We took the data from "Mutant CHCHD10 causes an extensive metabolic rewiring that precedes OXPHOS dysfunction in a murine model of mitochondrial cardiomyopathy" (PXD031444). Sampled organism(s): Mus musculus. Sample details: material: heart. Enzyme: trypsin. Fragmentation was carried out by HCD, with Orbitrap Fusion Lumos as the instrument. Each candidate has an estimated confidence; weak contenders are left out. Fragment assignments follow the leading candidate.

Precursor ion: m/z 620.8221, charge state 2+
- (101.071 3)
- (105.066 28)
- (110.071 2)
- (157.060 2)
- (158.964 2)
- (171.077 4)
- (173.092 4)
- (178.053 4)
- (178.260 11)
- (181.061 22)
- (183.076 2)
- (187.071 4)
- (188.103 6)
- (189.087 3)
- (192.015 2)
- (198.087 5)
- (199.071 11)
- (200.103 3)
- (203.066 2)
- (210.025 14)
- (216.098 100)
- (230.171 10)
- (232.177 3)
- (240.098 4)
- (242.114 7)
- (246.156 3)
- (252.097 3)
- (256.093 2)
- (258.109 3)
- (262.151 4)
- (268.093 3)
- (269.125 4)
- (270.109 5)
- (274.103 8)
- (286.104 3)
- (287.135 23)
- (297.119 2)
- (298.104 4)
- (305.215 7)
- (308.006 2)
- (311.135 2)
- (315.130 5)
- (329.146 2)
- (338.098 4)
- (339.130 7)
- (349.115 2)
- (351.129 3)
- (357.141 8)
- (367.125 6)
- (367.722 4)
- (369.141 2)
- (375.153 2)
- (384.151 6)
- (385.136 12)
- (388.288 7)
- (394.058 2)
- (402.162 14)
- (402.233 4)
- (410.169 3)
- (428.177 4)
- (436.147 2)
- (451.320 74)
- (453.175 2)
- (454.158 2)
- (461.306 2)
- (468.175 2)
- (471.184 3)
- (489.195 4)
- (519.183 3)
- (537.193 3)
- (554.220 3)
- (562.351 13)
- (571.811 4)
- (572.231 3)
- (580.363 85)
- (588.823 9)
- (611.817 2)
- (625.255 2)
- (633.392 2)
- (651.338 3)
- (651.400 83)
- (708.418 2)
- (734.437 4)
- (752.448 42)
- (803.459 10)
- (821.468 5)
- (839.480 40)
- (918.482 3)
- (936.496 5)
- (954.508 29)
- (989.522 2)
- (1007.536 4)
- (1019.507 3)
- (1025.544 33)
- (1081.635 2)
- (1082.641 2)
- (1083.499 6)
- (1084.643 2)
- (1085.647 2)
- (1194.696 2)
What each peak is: 101.07 [immonium Q], 171.08 [internal ST-H2O], 173.09 [internal TA], 187.07 [internal AD], 188.10 [a2], 189.09 [internal ST], 198.09 [b2-H2O], 199.07 [b2-NH3], 200.10 [internal QA], 203.07 [internal DS], 216.10 [b2], 256.09 [internal ADS-H2O], 269.13 [b3-H2O], 270.11 [b3-NH3], 274.10 [internal ADS], 287.14 [b3], 305.22 [tag ion], 315.13 [internal QAD], 367.72 [y4-H2O++], 375.15 [internal ADST], 384.15 [b4-H2O], 385.14 [b4-NH3], 402.16 [b4], 451.32 [y1], 471.18 [b5-H2O], 489.20 [b5], 562.35 [y2-H2O], 572.23 [b6-H2O], 580.36 [y2], 611.82 [precursor-H2O++], 633.39 [y3-H2O], 651.40 [y3], 734.44 [y4-H2O], 752.45 [y4], 821.47 [y5-H2O], 839.48 [y5], 936.50 [y6-H2O], 954.51 [y6], 1007.54 [y7-H2O], 1025.54 [y7]
Likeliest peptide: SQADSTAEK[TMTpro] (0.99)
Modified residues: a TMTpro tag on K9
Molecular formula: C44[13C]7H86N12[15N]2O21
Share of listed intensity explained: 71%
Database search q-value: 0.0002
Organism: Mus musculus